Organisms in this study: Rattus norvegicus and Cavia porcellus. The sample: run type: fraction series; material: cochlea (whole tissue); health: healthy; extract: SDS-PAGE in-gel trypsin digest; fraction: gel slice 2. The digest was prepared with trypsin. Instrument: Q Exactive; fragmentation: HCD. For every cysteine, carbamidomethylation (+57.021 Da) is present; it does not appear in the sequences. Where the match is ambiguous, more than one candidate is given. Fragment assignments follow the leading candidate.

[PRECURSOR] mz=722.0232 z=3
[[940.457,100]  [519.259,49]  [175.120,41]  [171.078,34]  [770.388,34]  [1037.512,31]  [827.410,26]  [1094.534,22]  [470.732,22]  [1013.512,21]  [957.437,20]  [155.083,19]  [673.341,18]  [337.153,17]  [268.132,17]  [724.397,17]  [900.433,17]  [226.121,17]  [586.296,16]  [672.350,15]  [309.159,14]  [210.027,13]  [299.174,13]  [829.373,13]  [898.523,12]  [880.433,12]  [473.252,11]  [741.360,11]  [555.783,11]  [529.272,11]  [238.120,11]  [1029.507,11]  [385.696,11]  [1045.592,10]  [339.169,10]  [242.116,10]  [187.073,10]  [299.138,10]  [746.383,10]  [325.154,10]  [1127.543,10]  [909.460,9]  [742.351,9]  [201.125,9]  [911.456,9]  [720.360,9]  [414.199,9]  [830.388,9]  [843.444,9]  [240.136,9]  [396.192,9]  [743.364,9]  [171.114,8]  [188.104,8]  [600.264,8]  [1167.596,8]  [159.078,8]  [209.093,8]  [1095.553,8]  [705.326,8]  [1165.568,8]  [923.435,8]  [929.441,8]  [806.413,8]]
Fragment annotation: 175.120: y1; 529.272: y5; 586.296: y6; 770.388: y8; 385.696: y8 2+; 827.410: y9; 940.457: y10; 470.732: y10 2+; 1037.512: y11; 519.259: y11 2+; 1094.534: y12; 1165.568: y13; 171.114: b2; 1127.543: b13; 923.435: y10-NH3; 155.083: int(GP); 159.078: int(TG); 171.078: int(P[Oxidation]G); 187.073: int(GE); 226.121: int(AGP); 242.116: int(GPS); 268.132: int(GPP[Oxidation]); 299.138: int(GPSG); 299.174: int(P[Oxidation]GK); 325.154: int(GPP[Oxidation]G); 339.169: int(AGPP[Oxidation]); 600.264: int(P[Oxidation]GKDGE)
What it could be:
1. GLP[Oxidation]GKDGETGAAGPP[Oxidation]GPSGPAGER, long shot, 25%
Measured neutral mass: 2163.048 Da